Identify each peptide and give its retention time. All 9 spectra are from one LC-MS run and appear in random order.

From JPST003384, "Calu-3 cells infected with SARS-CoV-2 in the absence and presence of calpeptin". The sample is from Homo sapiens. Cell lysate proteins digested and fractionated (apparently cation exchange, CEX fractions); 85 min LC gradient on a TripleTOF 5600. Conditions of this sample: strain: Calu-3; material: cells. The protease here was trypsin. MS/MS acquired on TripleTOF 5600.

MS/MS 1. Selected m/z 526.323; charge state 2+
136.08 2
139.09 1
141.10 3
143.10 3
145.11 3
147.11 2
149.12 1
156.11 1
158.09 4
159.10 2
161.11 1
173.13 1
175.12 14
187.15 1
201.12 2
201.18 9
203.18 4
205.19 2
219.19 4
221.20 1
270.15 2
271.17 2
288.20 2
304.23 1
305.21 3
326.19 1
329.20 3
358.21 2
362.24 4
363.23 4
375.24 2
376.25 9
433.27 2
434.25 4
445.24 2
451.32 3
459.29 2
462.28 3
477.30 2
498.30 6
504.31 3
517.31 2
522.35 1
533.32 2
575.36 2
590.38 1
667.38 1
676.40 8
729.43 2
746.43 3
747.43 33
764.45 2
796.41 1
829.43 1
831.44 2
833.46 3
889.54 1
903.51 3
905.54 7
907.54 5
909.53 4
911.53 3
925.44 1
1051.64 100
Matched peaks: 175.12 -> y1, 288.20 -> y2, 375.24 -> y3, 462.28 -> y4, 575.36 -> y5, 676.40 -> y6, 376.25 -> b1, 477.30 -> b2, 590.38 -> b3, 764.45 -> b5, 158.09 -> y1-NH3, 271.17 -> y2-NH3, 358.21 -> y3-NH3, 445.24 -> y4-NH3, 459.29 -> b2-H2O, 746.43 -> b5-H2O, 517.31 -> p-H2O 2+, 305.21 -> tag ion
Peptide: [iTRAQ8plex]-ATLSSIR, near certain, 99%
Elution time: 30.4 minutes

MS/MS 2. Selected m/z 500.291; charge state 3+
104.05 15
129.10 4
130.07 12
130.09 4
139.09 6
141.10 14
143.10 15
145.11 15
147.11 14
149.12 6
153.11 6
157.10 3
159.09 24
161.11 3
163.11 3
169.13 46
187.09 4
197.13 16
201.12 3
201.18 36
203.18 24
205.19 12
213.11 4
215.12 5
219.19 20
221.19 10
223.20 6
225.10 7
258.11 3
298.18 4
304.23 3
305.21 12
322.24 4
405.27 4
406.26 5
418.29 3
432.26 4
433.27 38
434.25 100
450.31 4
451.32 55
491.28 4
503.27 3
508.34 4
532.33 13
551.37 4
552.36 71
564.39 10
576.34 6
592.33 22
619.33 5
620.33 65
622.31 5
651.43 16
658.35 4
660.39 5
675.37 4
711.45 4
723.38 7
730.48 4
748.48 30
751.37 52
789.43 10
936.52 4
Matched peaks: 451.32 -> y1, 552.36 -> y2, 651.43 -> y3, 748.48 -> y4, 434.25 -> b1, 620.33 -> b2, 751.37 -> b3, 730.48 -> y4-H2O, 406.26 -> a1, 592.33 -> a2, 723.38 -> a3, 159.09 -> imm. W, 305.21 -> tag ion
Peptide: [iTRAQ8plex]-EWMPVTK[iTRAQ8plex], near certain, 99%
Elution time: 39.2 minutes

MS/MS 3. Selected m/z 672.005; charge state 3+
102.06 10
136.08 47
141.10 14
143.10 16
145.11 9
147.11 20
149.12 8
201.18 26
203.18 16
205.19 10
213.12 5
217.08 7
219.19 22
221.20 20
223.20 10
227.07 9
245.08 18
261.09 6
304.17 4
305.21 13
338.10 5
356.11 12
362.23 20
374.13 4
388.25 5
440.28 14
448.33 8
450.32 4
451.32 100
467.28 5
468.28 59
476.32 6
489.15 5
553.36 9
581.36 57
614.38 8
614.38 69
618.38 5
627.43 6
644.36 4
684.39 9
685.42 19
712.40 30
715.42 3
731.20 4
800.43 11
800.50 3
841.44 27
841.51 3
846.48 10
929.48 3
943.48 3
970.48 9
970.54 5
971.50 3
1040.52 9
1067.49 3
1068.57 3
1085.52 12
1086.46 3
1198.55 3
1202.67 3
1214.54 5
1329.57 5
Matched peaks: 451.32 -> y1, 614.38 -> y2, 685.42 -> y3, 800.43 -> y4, 929.48 -> y5, 468.28 -> b1, 581.36 -> b2, 712.40 -> b3, 841.44 -> b4, 970.48 -> b5, 1085.52 -> b6, 1214.54 -> b7, 1329.57 -> b8, 1067.49 -> b6-H2O, 440.28 -> a1, 553.36 -> a2, 136.08 -> imm. Y
Peptide: [iTRAQ8plex]-YLMEEDEDAYK[iTRAQ8plex], near certain, 99%
Elution time: 39.9 minutes

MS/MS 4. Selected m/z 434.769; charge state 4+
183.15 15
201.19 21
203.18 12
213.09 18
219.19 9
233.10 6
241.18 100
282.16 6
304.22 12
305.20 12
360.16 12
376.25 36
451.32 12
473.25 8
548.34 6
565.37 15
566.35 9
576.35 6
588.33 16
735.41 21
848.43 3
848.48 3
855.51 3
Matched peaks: 451.32 -> y1, 565.37 -> y2, 376.25 -> b1, 588.33 -> b3, 848.48 -> b5, 548.34 -> y2-NH3, 566.35 -> y7-NH3 2+
Peptide: [iTRAQ8plex]-APDFLPLLNK[iTRAQ8plex], near certain, 99%
Elution time: 53.1 minutes

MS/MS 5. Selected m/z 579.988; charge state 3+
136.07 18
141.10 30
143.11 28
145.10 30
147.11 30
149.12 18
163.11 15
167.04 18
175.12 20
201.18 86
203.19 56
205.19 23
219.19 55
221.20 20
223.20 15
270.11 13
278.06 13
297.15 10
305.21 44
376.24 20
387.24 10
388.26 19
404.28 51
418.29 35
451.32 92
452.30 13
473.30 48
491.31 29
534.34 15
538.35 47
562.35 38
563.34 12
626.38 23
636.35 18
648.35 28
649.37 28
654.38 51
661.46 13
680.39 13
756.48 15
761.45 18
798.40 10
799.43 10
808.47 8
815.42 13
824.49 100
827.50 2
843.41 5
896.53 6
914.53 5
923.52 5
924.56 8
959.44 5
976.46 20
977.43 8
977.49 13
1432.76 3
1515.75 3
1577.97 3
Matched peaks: 451.32 -> y1, 538.35 -> y2, 815.42 -> y4, 404.28 -> b1, 491.31 -> b2, 654.38 -> b3, 824.49 -> b5, 473.30 -> b2-H2O, 626.38 -> a3, 136.07 -> imm. Y
Peptide: [iTRAQ8plex]-VSYIGVC[Methylthio]QSK[iTRAQ8plex], near certain, 99%
Elution time: 44.2 minutes

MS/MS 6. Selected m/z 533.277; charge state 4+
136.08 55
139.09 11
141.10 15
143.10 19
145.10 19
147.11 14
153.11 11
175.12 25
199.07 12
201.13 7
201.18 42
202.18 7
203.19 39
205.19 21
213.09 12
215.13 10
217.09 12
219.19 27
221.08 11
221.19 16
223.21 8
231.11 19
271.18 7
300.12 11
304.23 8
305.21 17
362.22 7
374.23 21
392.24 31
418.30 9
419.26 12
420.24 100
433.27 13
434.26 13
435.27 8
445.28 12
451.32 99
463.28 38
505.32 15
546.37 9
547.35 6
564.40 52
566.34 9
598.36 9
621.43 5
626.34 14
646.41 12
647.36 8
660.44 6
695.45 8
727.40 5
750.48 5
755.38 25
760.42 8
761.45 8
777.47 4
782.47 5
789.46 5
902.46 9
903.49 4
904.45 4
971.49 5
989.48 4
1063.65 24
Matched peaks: 451.32 -> y1, 564.40 -> y2, 695.45 -> y3, 782.47 -> y4, 392.24 -> b1, 463.28 -> b2, 626.34 -> b3, 755.38 -> b4, 902.46 -> b5, 989.48 -> b6, 445.28 -> b2-H2O, 971.49 -> b6-H2O, 598.36 -> a3, 136.08 -> imm. Y, 305.21 -> tag ion
Peptide: [iTRAQ8plex]-SAYEFSETESMLK[iTRAQ8plex], near certain, 99%
Elution time: 44.2 minutes

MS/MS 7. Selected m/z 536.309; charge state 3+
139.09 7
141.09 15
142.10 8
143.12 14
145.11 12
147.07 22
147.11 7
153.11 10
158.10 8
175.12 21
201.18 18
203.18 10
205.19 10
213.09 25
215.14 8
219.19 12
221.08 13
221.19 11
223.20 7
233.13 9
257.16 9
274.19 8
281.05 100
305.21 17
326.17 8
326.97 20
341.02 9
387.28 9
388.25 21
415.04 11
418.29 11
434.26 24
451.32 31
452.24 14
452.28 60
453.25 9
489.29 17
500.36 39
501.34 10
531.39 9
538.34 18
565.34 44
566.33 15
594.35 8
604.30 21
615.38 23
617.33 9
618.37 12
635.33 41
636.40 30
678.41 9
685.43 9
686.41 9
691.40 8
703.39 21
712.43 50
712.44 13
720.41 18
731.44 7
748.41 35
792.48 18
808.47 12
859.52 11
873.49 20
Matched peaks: 175.12 -> y1, 500.36 -> y4, 615.38 -> y5, 712.43 -> y6, 859.52 -> y7, 434.26 -> b1, 635.33 -> b4, 748.41 -> b5, 257.16 -> y2-NH3, 617.33 -> b4-H2O
Peptide: [iTRAQ8plex]-EGSGLFPDLLVR, near certain, 99%
Elution time: 52.4 minutes

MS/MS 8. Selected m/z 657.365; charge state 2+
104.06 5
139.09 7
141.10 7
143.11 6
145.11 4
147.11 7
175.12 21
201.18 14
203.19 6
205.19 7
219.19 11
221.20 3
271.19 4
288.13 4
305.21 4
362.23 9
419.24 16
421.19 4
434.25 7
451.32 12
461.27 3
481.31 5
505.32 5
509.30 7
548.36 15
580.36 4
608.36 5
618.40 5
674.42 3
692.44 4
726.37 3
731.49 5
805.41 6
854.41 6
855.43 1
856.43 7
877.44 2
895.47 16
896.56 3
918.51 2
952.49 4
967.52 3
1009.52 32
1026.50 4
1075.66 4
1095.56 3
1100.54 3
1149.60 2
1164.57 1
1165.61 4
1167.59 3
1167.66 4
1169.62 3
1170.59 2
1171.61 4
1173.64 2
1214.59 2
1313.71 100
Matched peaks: 175.12 -> y1, 419.24 -> y3, 805.41 -> y7, 952.49 -> y8, 362.23 -> b1, 509.30 -> b2, 608.36 -> b3, 895.47 -> b6, 1026.50 -> b7, 481.31 -> a2, 580.36 -> a3, 1313.71 -> p, 104.06 -> imm. M, 305.21 -> tag ion
Peptide: [iTRAQ8plex]-GFVTADMIR, near certain, 99%
Elution time: 41.3 minutes

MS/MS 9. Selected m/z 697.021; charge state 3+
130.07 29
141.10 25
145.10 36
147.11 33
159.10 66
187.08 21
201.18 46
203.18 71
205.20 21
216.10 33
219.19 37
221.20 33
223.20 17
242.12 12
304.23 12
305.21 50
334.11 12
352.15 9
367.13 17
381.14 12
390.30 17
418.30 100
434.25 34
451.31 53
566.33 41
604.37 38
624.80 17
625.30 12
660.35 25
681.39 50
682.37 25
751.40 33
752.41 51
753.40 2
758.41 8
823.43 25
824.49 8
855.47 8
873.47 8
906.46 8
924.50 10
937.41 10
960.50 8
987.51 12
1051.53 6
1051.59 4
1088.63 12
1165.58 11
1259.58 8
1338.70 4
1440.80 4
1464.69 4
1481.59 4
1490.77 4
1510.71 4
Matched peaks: 451.31 -> y1, 752.41 -> y4, 823.43 -> y5, 924.50 -> y6, 418.30 -> b1, 604.37 -> b3, 751.40 -> b4, 1051.53 -> b6, 1165.58 -> b7, 390.30 -> a1, 334.11 -> int. GEM[Oxidation], 305.21 -> tag ion
Peptide: [iTRAQ8plex]-LGEM[Oxidation]WNNTAADDK[iTRAQ8plex], near certain, 99%
Elution time: 36.5 minutes